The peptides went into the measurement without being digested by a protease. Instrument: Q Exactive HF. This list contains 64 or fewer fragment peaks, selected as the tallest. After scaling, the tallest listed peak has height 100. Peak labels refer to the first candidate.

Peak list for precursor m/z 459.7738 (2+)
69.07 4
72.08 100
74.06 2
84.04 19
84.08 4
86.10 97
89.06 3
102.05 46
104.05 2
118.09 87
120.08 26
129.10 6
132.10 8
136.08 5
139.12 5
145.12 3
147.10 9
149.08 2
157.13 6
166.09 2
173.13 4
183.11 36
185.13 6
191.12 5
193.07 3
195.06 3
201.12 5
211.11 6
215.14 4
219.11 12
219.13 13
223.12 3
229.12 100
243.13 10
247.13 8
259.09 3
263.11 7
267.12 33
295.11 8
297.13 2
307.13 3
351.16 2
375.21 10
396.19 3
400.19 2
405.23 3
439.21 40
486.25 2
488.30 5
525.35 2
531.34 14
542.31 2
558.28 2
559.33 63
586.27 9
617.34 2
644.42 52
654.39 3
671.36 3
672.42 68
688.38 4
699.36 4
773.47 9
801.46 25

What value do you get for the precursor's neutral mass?
The expression (m/z − 1.00728) × 2 evaluates to 917.533 Da.

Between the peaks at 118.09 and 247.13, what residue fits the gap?
Subtraction gives 129.04, which matches the residue mass of glutamate (E) (129.04).

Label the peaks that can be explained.
118.09 y1 | 247.13 y2 | 219.11 b2 | 375.21 b3 | 488.30 b4 | 559.33 b5 | 672.42 b6 | 801.46 b7 | 229.12 y2-H2O | 542.31 b5-NH3 | 191.12 a2 | 531.34 a5 | 644.42 a6 | 773.47 a7 | 157.13 int IA-CO | 185.13 int IA | 215.14 int IE-CO | 243.13 int IE | 72.08 immonium V | 84.04 immonium E-H2O | 86.10 immonium L/I | 102.05 immonium E | 120.08 immonium F

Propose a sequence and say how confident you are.
FARIAIEV
Reliability: firm

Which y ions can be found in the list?
y1 and y2.

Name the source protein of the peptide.
Ribonucleases P/MRP protein subunit POP1 (POP1, Q99575, Homo sapiens), residues 1017 to 1024.

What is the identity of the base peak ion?
m/z 229.12 corresponds to y2-H2O, i.e. the last 2 residues (EV), charge 1+ after loss of water.